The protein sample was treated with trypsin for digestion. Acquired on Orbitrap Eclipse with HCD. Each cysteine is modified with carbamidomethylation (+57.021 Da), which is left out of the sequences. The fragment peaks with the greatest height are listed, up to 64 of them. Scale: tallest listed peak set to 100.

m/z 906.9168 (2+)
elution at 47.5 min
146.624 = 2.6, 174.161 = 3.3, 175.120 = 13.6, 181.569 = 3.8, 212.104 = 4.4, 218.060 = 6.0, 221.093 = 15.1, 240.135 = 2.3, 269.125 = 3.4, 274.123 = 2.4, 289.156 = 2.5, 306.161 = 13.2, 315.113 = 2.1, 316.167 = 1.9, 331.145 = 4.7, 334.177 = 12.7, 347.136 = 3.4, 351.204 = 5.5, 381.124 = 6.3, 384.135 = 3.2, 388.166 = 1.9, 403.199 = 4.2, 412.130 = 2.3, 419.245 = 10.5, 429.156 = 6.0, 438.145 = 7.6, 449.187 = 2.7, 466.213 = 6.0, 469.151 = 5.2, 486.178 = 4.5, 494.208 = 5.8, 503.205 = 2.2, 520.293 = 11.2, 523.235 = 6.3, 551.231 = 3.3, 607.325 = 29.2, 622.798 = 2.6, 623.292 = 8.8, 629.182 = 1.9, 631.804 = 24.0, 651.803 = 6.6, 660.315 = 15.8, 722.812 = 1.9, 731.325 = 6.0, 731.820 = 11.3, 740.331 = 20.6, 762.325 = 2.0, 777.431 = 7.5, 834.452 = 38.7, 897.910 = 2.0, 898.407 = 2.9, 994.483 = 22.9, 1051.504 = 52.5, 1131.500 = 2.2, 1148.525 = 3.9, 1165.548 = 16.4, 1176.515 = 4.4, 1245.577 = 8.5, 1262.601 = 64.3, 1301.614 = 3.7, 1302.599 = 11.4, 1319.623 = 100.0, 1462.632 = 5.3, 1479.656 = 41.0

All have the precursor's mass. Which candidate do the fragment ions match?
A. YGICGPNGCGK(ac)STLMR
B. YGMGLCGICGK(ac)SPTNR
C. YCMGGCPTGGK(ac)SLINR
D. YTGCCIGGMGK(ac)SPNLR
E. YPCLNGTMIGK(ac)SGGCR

A (YGICGPNGCGK(ac)STLMR).

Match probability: 0.99
Marked peaks: 175.120 y1, 212.104 internal PN, 218.060 internal CG, 221.093 b2, 269.125 internal GPN, 274.123 internal IC, 306.161 y2, 315.113 internal CGP, 316.167 b3-H2O, 331.145 internal GIC, 334.177 b3, 388.166 internal CGK(ac), 419.245 y3, 429.156 internal CGPN, 466.213 a4, 486.178 internal PNGCG, 494.208 b4, 520.293 y4, 523.235 a5, 551.231 b5, 607.325 y5, 622.798 y11-H2O++, 623.292 y11-NH3++, 631.804 y11++, 651.803 y12-NH3++, 660.315 y12++, 731.325 y13-H2O++, 731.820 y13-NH3++, 740.331 y13++, 762.325 b7, 777.431 y6, 834.452 y7, 897.910 p-H2O++, 898.407 p-NH3++, 994.483 y8, 1051.504 y9, 1148.525 y10-NH3, 1165.548 y10, 1245.577 y11-NH3, 1262.601 y11, 1301.614 y12-H2O, 1302.599 y12-NH3, 1319.623 y12, 1462.632 y13-NH3, 1479.656 y13